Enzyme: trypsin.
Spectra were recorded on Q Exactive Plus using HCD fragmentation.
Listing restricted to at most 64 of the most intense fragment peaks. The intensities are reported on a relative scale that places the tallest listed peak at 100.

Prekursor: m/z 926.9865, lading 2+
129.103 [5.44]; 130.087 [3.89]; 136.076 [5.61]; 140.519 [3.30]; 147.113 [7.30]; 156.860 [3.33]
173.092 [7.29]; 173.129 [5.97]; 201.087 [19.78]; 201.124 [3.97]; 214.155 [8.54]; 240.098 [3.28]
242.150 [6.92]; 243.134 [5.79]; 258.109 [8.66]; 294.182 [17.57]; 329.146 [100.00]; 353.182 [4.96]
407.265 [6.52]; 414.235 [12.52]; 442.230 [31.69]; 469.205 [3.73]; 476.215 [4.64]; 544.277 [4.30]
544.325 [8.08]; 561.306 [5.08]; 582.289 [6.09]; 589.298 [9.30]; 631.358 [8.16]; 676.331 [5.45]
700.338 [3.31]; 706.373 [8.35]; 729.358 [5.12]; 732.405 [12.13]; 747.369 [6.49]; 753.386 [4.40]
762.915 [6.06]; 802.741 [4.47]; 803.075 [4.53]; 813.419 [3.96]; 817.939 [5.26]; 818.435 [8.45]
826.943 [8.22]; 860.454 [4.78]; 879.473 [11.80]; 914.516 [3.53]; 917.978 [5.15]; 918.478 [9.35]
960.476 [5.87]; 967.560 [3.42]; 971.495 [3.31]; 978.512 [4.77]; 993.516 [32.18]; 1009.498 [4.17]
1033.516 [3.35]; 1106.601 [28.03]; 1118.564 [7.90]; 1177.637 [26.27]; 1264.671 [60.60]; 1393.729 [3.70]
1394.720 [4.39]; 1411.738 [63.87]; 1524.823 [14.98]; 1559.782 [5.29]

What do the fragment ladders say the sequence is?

In neutral form, the 2+ precursor at m/z 926.9865 has a mass of 1851.958 Da.

The y series is read from the C-terminus and starts from water plus a proton (19.018):
y1 147.113: +128.095 = K
y2 294.182: +147.069 = F
y3 407.265: +113.083 = L/I
y4 544.325: +137.060 = H
y5 631.358: +87.033 = S
y6 732.405: +101.047 = T
y7 879.473: +147.068 = F
y8 993.516: +114.043 = N
y9 1106.601: +113.085 = L/I
y10 1177.637: +71.036 = A
y11 1264.671: +87.034 = S
y12 1411.738: +147.067 = F
y13 1524.823: +113.085 = L/I
Gap from the last y ion to MH+: 328.14 = residues left unassigned

b ions: N-terminus first, starting mass one proton (1.007):
b2 201.087: +200.080 = perhaps A + E (order unknown)
b3 329.146: +128.059 = Q
b4 442.230: +113.084 = L/I
b5 589.298: +147.068 = F
b6 676.331: +87.033 = S
b7 747.369: +71.038 = A
b8 860.454: +113.085 = L/I
b ion 1559.782: +699.328 = residues left unassigned
Delta mass, final b ion to full peptide (MH+ minus water): 275.17 = perhaps F + K (order unknown)

These singly charged ions give only part of the sequence: (200.080 Da)QLFSALNFTSHLFK. Leu and Ile weigh the same, so both are written L.

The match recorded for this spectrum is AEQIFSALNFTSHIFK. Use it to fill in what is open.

200.080: AE, 200.080 by calculation
The peptide's calculated mass is 1851.952 Da.

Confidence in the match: confident, 99%
Ions assigned: y(1)-H2O at 129.10; y(1)-NH3 at 130.09; y(1) at 147.11; a(2) at 173.09; b(2) at 201.09; internal-QI-CO at 214.16; internal-EQ-H2O at 240.10; internal-QI at 242.15; internal-EQ at 258.11; y(2) at 294.18; b(3) at 329.15; y(3) at 407.27; a(4) at 414.24; b(4) at 442.23; y(4) at 544.33; a(5) at 561.31; b(5) at 589.30; y(5) at 631.36; b(6) at 676.33; y(12)(2+) at 706.37; b(7)-H2O at 729.36; y(6) at 732.41; b(7) at 747.37; y(13)(2+) at 762.92; y(14)-H2O(2+) at 817.94; y(14)-NH3(2+) at 818.44; y(14)(2+) at 826.94; b(8) at 860.45; y(7) at 879.47; precursor-H2O(2+) at 917.98; precursor-NH3(2+) at 918.48; y(8) at 993.52; y(9) at 1106.60; y(10) at 1177.64; y(11) at 1264.67; y(12)-H2O at 1393.73; y(12)-NH3 at 1394.72; y(12) at 1411.74; y(13) at 1524.82; b(14) at 1559.78